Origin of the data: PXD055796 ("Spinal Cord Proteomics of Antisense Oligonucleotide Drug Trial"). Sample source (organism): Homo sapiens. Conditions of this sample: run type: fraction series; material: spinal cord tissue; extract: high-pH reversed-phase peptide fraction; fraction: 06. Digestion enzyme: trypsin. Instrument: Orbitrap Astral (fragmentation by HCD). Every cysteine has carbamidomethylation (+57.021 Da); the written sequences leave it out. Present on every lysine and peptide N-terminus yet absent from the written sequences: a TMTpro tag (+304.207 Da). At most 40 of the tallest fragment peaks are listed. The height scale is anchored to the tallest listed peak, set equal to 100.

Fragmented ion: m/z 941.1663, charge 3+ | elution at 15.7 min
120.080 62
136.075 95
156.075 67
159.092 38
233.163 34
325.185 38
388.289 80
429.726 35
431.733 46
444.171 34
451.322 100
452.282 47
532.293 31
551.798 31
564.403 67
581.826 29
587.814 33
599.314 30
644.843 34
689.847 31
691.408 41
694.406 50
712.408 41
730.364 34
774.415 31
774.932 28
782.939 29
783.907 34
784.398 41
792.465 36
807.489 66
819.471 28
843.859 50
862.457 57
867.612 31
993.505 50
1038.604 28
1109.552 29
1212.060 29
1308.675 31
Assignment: FM(ox)LFREAN(deam)ELQQWINEK - very low, 25%; else FM(ox)LFR(cit)EANELQQWINEK - very low, 10%
Same sequence; the site is what is uncertain.
Ions assigned for the first candidate:
* 451.322 = y1
* 807.489 = y4
* 120.080 = Imm-F
* 694.406 = y3
* 452.282 = b1
* 712.408 = b3
* 159.092 = Imm-W
* 730.364 = b9^2
* 599.314 = b2